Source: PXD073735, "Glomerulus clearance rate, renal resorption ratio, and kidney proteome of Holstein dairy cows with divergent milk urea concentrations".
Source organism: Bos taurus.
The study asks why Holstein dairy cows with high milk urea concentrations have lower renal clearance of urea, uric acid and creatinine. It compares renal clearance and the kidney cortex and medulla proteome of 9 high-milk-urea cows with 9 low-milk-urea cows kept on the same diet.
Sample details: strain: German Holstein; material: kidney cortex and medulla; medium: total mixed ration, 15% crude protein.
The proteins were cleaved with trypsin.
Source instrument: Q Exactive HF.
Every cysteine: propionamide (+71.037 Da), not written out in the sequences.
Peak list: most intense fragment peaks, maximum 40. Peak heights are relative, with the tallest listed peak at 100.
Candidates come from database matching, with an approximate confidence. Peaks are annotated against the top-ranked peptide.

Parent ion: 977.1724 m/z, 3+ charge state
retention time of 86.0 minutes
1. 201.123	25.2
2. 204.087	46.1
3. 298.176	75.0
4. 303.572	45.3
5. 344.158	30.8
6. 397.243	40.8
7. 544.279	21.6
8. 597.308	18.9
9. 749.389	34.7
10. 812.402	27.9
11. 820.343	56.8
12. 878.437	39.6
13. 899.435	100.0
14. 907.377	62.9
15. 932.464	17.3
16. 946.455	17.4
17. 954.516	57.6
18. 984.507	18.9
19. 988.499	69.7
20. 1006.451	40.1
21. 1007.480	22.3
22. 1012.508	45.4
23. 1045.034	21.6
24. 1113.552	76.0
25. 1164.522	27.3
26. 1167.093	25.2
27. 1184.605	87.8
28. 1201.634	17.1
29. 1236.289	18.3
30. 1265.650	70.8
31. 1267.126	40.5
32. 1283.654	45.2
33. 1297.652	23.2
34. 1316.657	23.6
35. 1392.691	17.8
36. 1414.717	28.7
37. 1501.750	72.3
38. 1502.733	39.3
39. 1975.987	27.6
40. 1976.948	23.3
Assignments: y8 at 899.435; y11 at 1184.605; y10 at 1113.552; b3 at 298.176; y14 at 1501.750; y12-H2O at 1265.650; y18++ at 988.499; b9 at 954.516; y9 at 1012.508; y12 at 1283.654; b4 at 397.243; y23++ at 1267.126; y13 at 1414.717; y7 at 812.402; y18 at 1975.987; SL internal at 201.123; y21++ at 1167.093; y24++ at 1316.657; b12-H2O at 1297.652; y19++ at 1045.034; y5 at 597.308
Top hit: TPVVSLEDLPYTISMVATISSQHGIDR 99%
Formula: C128H209N33O43S | Calculated monoisotopic mass: 2928.4903 Da | Mass error: +1.7 ppm | Intensity explained: 63% | Backbone bonds with an ion: 14 of 26 | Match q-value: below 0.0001 | Residues whose order the peaks leave open: T1-V3, S5-L6, E7-D8, P10-I13, S21-Q22, H23-R27